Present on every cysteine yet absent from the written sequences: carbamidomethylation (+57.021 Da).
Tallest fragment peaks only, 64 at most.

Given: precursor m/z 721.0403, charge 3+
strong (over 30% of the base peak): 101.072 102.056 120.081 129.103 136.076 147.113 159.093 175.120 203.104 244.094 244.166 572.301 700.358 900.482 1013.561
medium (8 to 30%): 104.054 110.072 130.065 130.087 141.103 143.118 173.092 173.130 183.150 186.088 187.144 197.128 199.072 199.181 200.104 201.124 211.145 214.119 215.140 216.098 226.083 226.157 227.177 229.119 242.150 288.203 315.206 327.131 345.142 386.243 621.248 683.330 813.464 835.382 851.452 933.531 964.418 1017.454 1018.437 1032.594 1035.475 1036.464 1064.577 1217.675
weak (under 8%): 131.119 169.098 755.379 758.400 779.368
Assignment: NETFETLEAILSLQGEAAPK (0.99)
PTMs: none | Molecular formula: C95H153N23O34 | Calculated monoisotopic mass: 2160.0950 Da | Share of listed intensity explained: 68% | Bond coverage: 14 of 19 | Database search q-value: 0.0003 | Observed mass: 2160.099 Da
Peak annotations: 101.072 is immonium Q, 102.056 is immonium E, 120.081 is immonium F, 129.103 is y(1)-H2O, 130.087 is y(1)-NH3, 141.103 is int. AP-CO, 147.113 is y(1), 169.098 is int. AP, 173.130 is int. LS-CO, 186.088 is int. QG, 187.144 is int. TL-CO, 197.128 is int. TL-H2O, 199.181 is int. IL-CO, 201.124 is int. LS, 215.140 is int. TL, 216.098 is a(2), 226.083 is b(2)-H2O, 226.157 is y(2)-H2O, 227.177 is int. IL, 242.150 is int. LQ, 244.094 is b(2), 244.166 is y(2), 315.206 is y(3), 327.131 is b(3)-H2O, 345.142 is b(3), 386.243 is y(4), 572.301 is y(6), 621.248 is b(5), 683.330 is y(7)-NH3, 700.358 is y(7), 835.382 is b(7), 900.482 is y(9), 964.418 is b(8), 1013.561 is y(10), 1017.454 is b(9)-H2O, 1018.437 is b(9)-NH3, 1035.475 is b(9)

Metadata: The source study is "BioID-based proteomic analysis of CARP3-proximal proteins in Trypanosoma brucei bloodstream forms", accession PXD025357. Sample from Trypanosoma brucei. Experimental condition: material: cells; time: bloodstream form. Digestion protease: trypsin. Spectra were acquired on Q Exactive. Peaks come from MaxQuant's processed lists, in which most multiply charged fragments are given as 1+.